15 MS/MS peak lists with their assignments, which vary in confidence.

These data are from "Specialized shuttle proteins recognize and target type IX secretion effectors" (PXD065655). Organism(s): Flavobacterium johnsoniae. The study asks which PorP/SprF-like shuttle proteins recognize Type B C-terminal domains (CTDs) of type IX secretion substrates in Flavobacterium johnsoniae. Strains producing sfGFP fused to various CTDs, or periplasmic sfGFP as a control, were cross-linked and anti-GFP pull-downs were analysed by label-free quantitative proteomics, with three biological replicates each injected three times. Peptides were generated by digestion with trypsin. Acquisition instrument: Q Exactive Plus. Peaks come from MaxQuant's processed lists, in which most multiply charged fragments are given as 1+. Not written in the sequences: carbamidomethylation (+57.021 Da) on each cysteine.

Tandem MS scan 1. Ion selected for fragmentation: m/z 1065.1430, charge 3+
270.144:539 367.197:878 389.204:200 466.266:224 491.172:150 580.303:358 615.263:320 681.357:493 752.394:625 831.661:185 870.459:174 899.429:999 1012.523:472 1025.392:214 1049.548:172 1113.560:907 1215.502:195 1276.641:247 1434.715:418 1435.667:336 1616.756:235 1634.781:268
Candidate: STVTDEN(deam)GGYSFSNVEAGTYTIM(ox)ATNVGYK (70%); or STVTDENGGYSFSNVEAGTYTIM(ox)ATNVGYK as its M+1 isotope (10%); or STVTDENGGYSFSN(deam)VEAGTYTIM(ox)ATNVGYK (5%)
The extra dalton could be deamidation or an isotope peak.
Protein: Outer membrane receptor proteins, mostly Fe transport (SAMN05444388_101690, A0A1M5H4G5)
Observed mass: 3192.407 Da
Matched peaks (best match): b3-H2O at 270.144, y3 at 367.197, b4 at 389.204, y4 at 466.266, y5 at 580.303, b6-H2O at 615.263, y6 at 681.357, y7 at 752.394, y8 at 899.429, y9 at 1012.523, b10 at 1025.392, y10 at 1113.560, y11 at 1276.641, y13 at 1434.715, y15-H2O at 1616.756, y15 at 1634.781

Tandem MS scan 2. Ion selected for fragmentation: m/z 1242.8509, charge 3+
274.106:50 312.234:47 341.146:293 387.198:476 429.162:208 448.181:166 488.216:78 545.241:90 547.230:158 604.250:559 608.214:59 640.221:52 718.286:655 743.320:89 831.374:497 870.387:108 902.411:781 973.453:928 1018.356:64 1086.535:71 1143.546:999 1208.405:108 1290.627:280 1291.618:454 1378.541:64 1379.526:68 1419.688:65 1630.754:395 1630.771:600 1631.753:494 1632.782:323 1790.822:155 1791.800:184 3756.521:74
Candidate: QFN(deam)GCPDTDGDGIVDASDACPNEFGLAALNGCPDR (80%); or Q(deam)FNGCPDTDGDGIVDASDACPNEFGLAALNGCPDR (15%)
These differ only in where the modification sits.
Protein: Thrombospondin type 3 repeat-containing protein (SAMN05444388_109118, A0A1M5S404)
Observed mass: 3725.531 Da
Matched peaks (best match): TDG internal at 274.106, PNE internal at 341.146, y3 at 387.198, PDTD internal at 429.162, b4 at 448.181, PNEF internal at 488.216, y4 at 547.230, y5 at 604.250, b5 at 608.214, y6 at 718.286, y7 at 831.374, y8 at 902.411, y9 at 973.453, b9-H2O at 1018.356, y10 at 1086.535, y11 at 1143.546, b11 at 1208.405, y12 at 1290.627, b13 at 1378.541, y13 at 1419.688, y15 at 1630.771, y16 at 1790.822

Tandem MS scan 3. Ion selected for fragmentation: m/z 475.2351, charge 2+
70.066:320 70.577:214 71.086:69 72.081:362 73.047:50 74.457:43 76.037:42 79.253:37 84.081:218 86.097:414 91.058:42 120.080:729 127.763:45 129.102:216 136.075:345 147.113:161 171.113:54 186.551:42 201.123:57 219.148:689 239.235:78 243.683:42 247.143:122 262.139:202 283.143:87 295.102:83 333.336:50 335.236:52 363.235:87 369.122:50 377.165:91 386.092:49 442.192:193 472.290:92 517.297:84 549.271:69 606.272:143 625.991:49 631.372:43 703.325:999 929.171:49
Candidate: VFPTQN(deam)DK (98%)
Intensity explained: 65%
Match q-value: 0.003
Protein: Outer membrane protein assembly factor BamB, contains PQQ-like beta-propeller repeat (SAMN05444388_103221, A0A1M5KWL2)
Observed mass: 948.456 Da
Matched peaks: immonium P at 70.066, immonium V at 72.081, immonium K-NH3 at 84.081, immonium F at 120.080, y1-H2O at 129.102, y1 at 147.113, a2 at 219.148, b2 at 247.143, y2 at 262.139, y3 at 377.165, PTQN(deam) internal at 442.192, y5 at 606.272, y6 at 703.325

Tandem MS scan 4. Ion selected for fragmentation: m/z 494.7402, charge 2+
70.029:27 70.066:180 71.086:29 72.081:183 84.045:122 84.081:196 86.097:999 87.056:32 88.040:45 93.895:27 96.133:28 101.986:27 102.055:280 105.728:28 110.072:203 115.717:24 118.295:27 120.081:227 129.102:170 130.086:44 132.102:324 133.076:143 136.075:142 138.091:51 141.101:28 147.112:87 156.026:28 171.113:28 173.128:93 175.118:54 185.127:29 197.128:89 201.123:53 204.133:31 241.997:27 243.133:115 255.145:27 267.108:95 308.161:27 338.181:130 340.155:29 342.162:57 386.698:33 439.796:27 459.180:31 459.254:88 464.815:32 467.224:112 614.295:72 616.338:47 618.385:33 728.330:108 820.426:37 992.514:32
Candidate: SLHEFNEL (98%)
Intensity explained: 57%
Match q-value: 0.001
Observed mass: 987.466 Da
Matched peaks: immonium E-H2O at 84.045, immonium L/I at 86.097, immonium N at 87.056, immonium E at 102.055, immonium H at 110.072, immonium F at 120.081, y1 at 132.102, a2 at 173.128, b2 at 201.123, y2-H2O at 243.133, HE internal at 267.108, b3 at 338.181, b4 at 467.224, b5 at 614.295, b6 at 728.330

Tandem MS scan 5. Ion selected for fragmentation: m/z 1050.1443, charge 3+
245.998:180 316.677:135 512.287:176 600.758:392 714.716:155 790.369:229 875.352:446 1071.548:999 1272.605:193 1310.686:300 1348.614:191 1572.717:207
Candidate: FEDSHGTTPIDFAASN(deam)GQSNPALYDAFFK (70%); or FEDSHGTTPIDFAASNGQSNPALYDAFFK as its M+1 isotope (15%); or something else (15%)
The extra dalton could be deamidation or an isotope peak.
Protein: Ankyrin (Fjoh_4067, A5FCJ6)
Observed mass: 3147.411 Da
Matched peaks (best match): y4 at 512.287, b11 2+ at 600.758, y6 at 790.369, b8 at 875.352, y9 at 1071.548, y11 at 1272.605, y14 at 1572.717

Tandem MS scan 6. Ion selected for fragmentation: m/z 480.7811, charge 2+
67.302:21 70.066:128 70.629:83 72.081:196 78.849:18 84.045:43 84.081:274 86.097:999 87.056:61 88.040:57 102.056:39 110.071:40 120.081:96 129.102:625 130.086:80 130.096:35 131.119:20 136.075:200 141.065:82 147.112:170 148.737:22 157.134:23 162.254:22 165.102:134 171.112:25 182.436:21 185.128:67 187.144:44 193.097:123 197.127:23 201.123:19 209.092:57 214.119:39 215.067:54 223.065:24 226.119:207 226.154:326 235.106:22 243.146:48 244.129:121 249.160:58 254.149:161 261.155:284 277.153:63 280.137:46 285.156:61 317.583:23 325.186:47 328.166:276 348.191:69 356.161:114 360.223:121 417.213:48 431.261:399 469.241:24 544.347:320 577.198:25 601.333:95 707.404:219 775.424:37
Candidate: GT(-h2o)LYLAVNK (85%); or something else (15%)
Intensity explained: 73%
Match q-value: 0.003
Protein: Tetratricopeptide TPR_2 repeat protein (Fjoh_2585, A5FGQ1)
Observed mass: 959.548 Da
Matched peaks: immonium V at 72.081, immonium K-NH3 at 84.081, immonium L/I at 86.097, immonium N at 87.056, y1-H2O at 129.102, y1-NH3 at 130.086, immonium Y at 136.075, b2 at 141.065, y1 at 147.112, LA-CO internal at 157.134, AV internal at 171.112, LA internal at 185.128, T(-h2o)L internal at 197.127, VN internal at 214.119, a3 at 226.154, y2-H2O at 243.146, y2-NH3 at 244.129, LY-CO internal at 249.160, b3 at 254.149, y2 at 261.155, LY internal at 277.153, AVN internal at 285.156, YLA internal at 348.191, y3 at 360.223, b4 at 417.213, y4 at 431.261, y5 at 544.347, b6 at 601.333, y6 at 707.404

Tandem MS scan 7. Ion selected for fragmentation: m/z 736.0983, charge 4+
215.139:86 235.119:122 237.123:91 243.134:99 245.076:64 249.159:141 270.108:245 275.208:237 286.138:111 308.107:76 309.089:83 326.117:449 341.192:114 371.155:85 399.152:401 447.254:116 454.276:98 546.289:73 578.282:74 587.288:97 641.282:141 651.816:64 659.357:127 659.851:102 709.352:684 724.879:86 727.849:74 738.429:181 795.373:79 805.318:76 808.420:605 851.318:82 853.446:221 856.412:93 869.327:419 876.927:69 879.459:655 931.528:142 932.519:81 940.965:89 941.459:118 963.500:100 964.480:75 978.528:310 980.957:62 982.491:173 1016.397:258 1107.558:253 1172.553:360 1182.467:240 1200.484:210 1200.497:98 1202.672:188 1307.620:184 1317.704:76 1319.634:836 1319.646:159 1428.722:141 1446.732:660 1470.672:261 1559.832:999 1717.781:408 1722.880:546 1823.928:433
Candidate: HPWM(ox)DEGFTTYIEDSALNELKGDKK as its M+1 isotope (95%)
Intensity explained: 35%
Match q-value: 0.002
Observed mass: 2940.364 Da (M+1 peak)
Matched peaks: b2 at 235.119, y2 at 275.208, y4 at 447.254, y12 2+ at 659.357, b7-H2O at 851.318, y15-NH3 2+ at 853.446, b7 at 869.327, y8 at 931.528, b8 at 1016.397, b10-H2O at 1200.484, y11 at 1202.672, y12 at 1317.704, y13-H2O at 1428.722, y13 at 1446.732, y14 at 1559.832, y15 at 1722.880, y16 at 1823.928

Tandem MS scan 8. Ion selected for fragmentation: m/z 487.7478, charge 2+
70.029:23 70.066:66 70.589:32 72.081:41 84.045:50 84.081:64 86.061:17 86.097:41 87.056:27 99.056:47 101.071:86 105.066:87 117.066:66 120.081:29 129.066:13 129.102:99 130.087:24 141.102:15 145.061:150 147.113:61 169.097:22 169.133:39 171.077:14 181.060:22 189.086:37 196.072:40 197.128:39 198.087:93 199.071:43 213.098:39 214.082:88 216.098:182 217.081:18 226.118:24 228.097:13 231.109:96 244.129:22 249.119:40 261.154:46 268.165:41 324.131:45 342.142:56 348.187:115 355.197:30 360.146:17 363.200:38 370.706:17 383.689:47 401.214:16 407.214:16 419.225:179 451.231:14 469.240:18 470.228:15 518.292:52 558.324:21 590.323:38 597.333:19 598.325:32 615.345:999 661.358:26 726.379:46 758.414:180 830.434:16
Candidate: GSSQPVASNK (99%)
Intensity explained: 72%
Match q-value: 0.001
Observed mass: 973.481 Da
Matched peaks: immonium P at 70.066, immonium V at 72.081, immonium Q-NH3 at 84.045, immonium K-NH3 at 84.081, immonium N at 87.056, immonium Q at 101.071, a2 at 117.066, y1-H2O at 129.102, y1-NH3 at 130.087, b2 at 145.061, y1 at 147.113, PV-CO internal at 169.133, PV internal at 197.128, SQ-H2O internal at 198.087, b3-H2O at 214.082, SQ internal at 216.098, QP internal at 226.118, y2-NH3 at 244.129, y2 at 261.154, PVA internal at 268.165, b4-H2O at 342.142, y3 at 348.187, PVAS internal at 355.197, b4 at 360.146, y7-H2O 2+ at 363.200, y4-H2O at 401.214, y4 at 419.225, PVASN internal at 469.240, y5 at 518.292, y6-H2O at 597.333, y6 at 615.345, y7-NH3 at 726.379, y8 at 830.434

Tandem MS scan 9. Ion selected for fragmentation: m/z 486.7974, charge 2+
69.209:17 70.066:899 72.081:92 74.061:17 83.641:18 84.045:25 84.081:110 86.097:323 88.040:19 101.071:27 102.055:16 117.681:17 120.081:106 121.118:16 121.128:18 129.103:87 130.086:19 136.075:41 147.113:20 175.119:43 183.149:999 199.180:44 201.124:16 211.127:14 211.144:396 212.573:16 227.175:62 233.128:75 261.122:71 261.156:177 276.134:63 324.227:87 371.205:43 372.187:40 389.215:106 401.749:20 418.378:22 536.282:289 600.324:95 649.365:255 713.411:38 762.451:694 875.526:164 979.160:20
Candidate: PILIFQGGK (99%)
Intensity explained: 88%
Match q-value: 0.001
Observed mass: 971.580 Da
Matched peaks: immonium P at 70.066, immonium Q-NH3 at 84.045, immonium K-NH3 at 84.081, immonium L/I at 86.097, immonium Q at 101.071, immonium F at 120.081, y1-H2O at 129.103, y1-NH3 at 130.086, y1 at 147.113, a2 at 183.149, IL-CO internal at 199.180, b2 at 211.144, IL internal at 227.175, y3 at 261.156, FQ internal at 276.134, b3 at 324.227, y4-H2O at 371.205, y4-NH3 at 372.187, y4 at 389.215, y5 at 536.282, y6 at 649.365, y7 at 762.451, y8 at 875.526

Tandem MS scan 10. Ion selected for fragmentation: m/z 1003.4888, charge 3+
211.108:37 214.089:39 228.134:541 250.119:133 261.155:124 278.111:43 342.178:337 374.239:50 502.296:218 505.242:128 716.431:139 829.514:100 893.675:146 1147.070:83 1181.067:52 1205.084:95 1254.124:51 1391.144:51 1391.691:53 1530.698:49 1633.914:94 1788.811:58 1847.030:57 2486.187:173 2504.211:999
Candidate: NINYPNDSEDN(deam)VKEFADNVITIGAINK (35%); or NINYPNDSEDNVKEFADN(deam)VITIGAINK (30%); or NINYPN(deam)DSEDNVKEFADNVITIGAINK (15%); or something else (20%)
These differ only in where the modification sits.
Observed mass: 3007.445 Da
Matched peaks (best match): b2-NH3 at 211.108, b2 at 228.134, NY-CO internal at 250.119, y2 at 261.155, NY internal at 278.111, b3 at 342.178, y3 at 374.239, y5 at 502.296, b4 at 505.242, y7 at 716.431, y8 at 829.514, y21 2+ at 1147.070, y25 2+ at 1391.144, y23-H2O at 2486.187, y23 at 2504.211

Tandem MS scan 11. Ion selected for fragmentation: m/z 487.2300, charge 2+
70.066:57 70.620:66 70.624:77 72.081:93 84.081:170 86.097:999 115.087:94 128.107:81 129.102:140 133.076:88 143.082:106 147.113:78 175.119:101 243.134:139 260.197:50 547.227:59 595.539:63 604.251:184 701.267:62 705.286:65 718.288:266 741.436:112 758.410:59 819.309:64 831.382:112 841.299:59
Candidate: AALNGCPDR (99%)
Intensity explained: 59%
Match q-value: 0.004
Protein: Thrombospondin type 3 repeat-containing protein (SAMN05444388_109118, A0A1M5S404)
Observed mass: 972.445 Da
Matched peaks: immonium P at 70.066, immonium L/I at 86.097, a2 at 115.087, b2 at 143.082, y1 at 175.119, y4 at 547.227, y5 at 604.251, y6-NH3 at 701.267, y6 at 718.288, y7 at 831.382

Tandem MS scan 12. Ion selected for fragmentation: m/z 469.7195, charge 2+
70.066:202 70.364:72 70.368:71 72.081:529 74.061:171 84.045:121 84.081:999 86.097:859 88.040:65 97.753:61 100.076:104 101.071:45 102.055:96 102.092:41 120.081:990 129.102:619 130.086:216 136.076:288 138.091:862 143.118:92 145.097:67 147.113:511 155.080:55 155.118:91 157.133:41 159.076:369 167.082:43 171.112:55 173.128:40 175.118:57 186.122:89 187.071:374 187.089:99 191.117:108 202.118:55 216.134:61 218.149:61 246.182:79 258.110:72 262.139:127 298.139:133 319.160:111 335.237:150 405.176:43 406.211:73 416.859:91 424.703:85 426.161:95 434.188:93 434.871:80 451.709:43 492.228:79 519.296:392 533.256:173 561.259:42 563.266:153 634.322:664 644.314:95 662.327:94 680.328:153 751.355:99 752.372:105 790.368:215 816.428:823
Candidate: DAAFVDGDK as its M+1 isotope (99%)
Intensity explained: 43%
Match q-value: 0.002
Observed mass: 937.424 Da (M+1 peak)
Matched peaks: immonium V at 72.081, immonium K-NH3 at 84.081, a1 at 88.040, immonium F at 120.081, y1-H2O at 129.102, y1-NH3 at 130.086, y1 at 147.113, a2 at 159.076, b2 at 187.071, b3 at 258.110, y2 at 262.139, y3 at 319.160, b4 at 405.176, y4 at 434.188, y5 at 533.256, y6 at 680.328, y7 at 751.355

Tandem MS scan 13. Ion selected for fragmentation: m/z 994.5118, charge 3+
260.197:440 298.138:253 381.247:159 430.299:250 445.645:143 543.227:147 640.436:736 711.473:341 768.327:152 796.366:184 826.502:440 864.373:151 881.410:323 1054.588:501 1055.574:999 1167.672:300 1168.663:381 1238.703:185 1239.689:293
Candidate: GNNPAEANINAFDVTTLAINN(deam)DAPIAVIK (45%); or GNNPAEANINAFDVTTLAIN(deam)NDAPIAVIK (20%); or GNNPAEANIN(deam)AFDVTTLAINNDAPIAVIK (20%); or something else (15%)
These differ only in where the modification sits.
Protein: Ankyrin (Fjoh_4067, A5FCJ6)
Observed mass: 2980.514 Da
Matched peaks (best match): y2 at 260.197, PAE internal at 298.138, PIAV internal at 381.247, y4 at 430.299, y6 at 640.436, y7 at 711.473, b8 at 768.327, y8 at 826.502, b9-NH3 at 864.373, b9 at 881.410, y10 at 1055.574, y11 at 1168.663, y12 at 1239.689

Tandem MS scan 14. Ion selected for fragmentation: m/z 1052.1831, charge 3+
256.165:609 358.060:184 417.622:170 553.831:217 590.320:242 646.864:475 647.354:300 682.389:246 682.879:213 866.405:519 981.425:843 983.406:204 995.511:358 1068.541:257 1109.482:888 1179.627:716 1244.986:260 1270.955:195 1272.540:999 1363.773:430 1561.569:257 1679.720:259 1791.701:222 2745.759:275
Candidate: ALAIDPQNATALLAIGDAYYGAN(deam)NQNEAYK (80%); or something else (20%)
Observed mass: 3153.527 Da
Matched peaks: b3 at 256.165, y7 at 866.405, y8 at 981.425, b10 at 995.511, y10 at 1109.482, b12 at 1179.627, y11 at 1272.540, b14 at 1363.773

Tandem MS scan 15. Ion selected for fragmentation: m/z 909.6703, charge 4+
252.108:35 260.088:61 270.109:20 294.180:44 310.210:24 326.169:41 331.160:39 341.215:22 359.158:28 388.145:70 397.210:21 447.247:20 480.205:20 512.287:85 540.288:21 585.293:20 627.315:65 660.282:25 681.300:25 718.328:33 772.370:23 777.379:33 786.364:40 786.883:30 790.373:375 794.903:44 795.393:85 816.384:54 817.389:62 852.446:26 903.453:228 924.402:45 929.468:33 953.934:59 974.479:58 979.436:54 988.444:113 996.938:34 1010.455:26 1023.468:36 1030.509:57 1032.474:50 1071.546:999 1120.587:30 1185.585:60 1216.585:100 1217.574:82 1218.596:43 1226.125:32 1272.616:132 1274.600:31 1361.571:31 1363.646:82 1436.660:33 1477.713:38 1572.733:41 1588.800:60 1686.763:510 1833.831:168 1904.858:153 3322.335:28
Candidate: GSDVKFEDSHGTTPIDFAASN(deam)GQSNPALYDAFFK as its M+1 isotope (85%); or something else (15%)
Intensity explained: 73%
Protein: Ankyrin (Fjoh_4067, A5FCJ6)
Observed mass: 3634.652 Da (M+1 peak)
Matched peaks: b3 at 260.088, y2 at 294.180, PID internal at 326.169, a4 at 331.160, b4 at 359.158, SN(deam)GQ internal at 388.145, y4 at 512.287, y5 at 627.315, b13 2+ at 681.300, y6-H2O at 772.370, b15-H2O 2+ at 777.379, b15 2+ at 786.364, y14 2+ at 786.883, y6 at 790.373, y7 at 903.453, y8 at 974.479, b19-H2O 2+ at 979.436, b19 2+ at 988.444, b20-NH3 2+ at 1023.468, y19 2+ at 1032.474, y9 at 1071.546, y10 at 1185.585, y11 at 1272.616, b13 at 1361.571, y27 2+ at 1436.660, y14 at 1572.733, b16 at 1686.763, b17 at 1833.831, b18 at 1904.858